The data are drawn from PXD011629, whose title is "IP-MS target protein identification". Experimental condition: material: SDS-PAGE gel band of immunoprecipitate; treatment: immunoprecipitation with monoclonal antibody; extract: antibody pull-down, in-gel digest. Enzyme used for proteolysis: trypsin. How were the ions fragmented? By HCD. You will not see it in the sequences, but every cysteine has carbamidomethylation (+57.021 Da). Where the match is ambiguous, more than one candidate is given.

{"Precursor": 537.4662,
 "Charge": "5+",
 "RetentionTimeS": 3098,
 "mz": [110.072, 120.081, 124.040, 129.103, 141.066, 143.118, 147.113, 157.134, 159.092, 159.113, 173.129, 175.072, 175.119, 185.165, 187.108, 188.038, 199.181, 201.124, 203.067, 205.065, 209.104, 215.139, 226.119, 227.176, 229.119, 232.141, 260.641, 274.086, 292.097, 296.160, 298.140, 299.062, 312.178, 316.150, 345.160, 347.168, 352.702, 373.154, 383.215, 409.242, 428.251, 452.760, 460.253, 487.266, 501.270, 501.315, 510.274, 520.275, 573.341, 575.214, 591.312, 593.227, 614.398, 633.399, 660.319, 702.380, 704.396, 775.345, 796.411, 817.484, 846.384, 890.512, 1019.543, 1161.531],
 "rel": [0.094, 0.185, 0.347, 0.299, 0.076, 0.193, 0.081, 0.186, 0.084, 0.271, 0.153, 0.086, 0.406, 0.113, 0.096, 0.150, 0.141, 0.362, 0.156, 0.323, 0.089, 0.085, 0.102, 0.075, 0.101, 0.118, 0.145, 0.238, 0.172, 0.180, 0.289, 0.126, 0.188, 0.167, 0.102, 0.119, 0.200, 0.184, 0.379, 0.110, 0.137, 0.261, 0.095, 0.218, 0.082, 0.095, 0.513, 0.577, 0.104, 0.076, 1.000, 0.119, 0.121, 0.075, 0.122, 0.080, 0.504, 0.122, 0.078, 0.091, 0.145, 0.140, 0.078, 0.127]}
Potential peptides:
* GM(ox)SVSDLADKLSTDDLN(deam)SLIAHAHR | confident
Molecular formula: C111H183N33O42S
Theoretical neutral mass: 2682.2919 Da
Bond coverage: 12 of 24
Protein: MICOS complex subunit MIC60 (IMMT, Q16891)
Precursor neutral mass: 2682.295 Da
Ion assignments: immonium H 110.072, b2-CH4SO 141.066, int. SV-CO 159.113, int. LS-CO 173.129, int. SD-CO 175.072, y1 175.119, int. SV 187.108, int. LI-CO 199.181, int. LS 201.124, int. SD 203.067, b2 205.065, int. AH 209.104, int. LI 227.176, int. DL 229.119, y4²⁺ 260.641, b3-H2O 274.086, b3 292.097, y5²⁺ 296.160, int. SDL-H2O 298.140, y2 312.178, int. SDL 316.150, y6²⁺ 352.702, b4-H2O 373.154, y3 383.215, y7²⁺ 409.242, int. LADK 428.251, y8²⁺ 452.760, y9-H2O²⁺ 501.270, y9²⁺ 510.274, y4 520.275, b6-H2O 575.214, y5 591.312, b6 593.227, y6 704.396, y7 817.484, y9 1019.543